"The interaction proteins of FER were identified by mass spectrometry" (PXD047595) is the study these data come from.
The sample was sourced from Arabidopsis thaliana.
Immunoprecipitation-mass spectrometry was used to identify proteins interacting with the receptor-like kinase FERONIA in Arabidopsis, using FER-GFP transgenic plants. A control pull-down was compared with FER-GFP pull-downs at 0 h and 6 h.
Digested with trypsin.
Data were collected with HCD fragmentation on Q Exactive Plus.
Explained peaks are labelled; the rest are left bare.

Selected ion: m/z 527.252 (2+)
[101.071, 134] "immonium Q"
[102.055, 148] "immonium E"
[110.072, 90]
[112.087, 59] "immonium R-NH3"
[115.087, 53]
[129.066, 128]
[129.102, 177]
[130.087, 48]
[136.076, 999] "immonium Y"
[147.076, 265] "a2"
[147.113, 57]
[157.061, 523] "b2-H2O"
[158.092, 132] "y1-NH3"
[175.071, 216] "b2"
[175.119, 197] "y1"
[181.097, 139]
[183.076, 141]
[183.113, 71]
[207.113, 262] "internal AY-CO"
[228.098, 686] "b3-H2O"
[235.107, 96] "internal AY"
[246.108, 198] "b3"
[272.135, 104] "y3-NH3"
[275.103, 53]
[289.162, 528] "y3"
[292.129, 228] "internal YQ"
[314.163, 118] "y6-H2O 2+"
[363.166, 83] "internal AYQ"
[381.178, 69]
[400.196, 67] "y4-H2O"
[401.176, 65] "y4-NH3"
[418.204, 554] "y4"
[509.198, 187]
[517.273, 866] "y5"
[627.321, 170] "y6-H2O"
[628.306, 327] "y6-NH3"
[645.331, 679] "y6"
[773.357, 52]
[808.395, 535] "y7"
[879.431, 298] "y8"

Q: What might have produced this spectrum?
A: SSAYQVEGGR, 99%

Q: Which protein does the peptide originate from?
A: Myrosinase 1 (TGG1, P37702), residues 53 to 62.

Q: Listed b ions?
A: b2 and b3.

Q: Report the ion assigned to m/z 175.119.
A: m/z 175.119 is due to y1, that is, the last residue (R), charge 1+.